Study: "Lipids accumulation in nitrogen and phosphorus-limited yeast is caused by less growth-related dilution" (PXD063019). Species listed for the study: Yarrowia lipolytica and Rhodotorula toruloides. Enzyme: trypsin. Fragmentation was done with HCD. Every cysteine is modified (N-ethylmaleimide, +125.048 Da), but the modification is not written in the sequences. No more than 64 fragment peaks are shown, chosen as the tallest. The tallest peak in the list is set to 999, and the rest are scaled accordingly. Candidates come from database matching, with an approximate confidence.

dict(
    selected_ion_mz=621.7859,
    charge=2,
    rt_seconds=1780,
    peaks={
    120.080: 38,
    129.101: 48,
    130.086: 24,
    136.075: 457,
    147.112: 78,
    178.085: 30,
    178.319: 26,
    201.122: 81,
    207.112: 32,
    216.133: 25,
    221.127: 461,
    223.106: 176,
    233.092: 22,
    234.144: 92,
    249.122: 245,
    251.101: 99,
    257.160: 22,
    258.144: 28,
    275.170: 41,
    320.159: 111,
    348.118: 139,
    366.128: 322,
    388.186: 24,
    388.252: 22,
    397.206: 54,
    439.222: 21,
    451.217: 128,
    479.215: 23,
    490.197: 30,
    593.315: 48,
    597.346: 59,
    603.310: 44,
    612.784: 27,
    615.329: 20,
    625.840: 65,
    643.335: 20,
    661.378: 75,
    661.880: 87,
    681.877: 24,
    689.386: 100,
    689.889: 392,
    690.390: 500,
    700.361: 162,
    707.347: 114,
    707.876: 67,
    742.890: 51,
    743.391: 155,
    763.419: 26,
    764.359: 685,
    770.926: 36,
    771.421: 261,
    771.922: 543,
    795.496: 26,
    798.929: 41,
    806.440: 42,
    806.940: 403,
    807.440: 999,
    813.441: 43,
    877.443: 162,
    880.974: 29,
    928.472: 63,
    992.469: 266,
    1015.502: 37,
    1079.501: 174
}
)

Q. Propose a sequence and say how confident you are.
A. YSDIGGM(ox)DIQK
ID confidence: very strong
Could also be: n/a

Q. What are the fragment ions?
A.
| m/z | ion |
|---|---|
| 147.112 | y1 |
| 275.170 | y2 |
| 388.252 | y3 |
| 707.347 | y6 |
| 764.359 | y7 |
| 877.443 | y8 |
| 439.222 | y8(2+) |
| 992.469 | y9 |
| 1079.501 | y10 |
| 251.101 | b2 |
| 366.128 | b3 |
| 479.215 | b4 |
| 129.101 | y1-H2O |
| 130.086 | y1-NH3 |
| 257.160 | y2-H2O |
| 258.144 | y2-NH3 |
| 643.335 | y6-CH4SO |
| 700.361 | y7-CH4SO |
| 813.441 | y8-CH4SO |
| 928.472 | y9-CH4SO |
| 1015.502 | y10-CH4SO |
| 233.092 | b2-H2O |
| 348.118 | b3-H2O |
| 223.106 | a2 |
| 451.217 | a4 |
| 612.784 | precursor-H2O(2+) |
| 136.075 | imm Y |

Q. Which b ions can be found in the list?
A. b2, b3 and b4.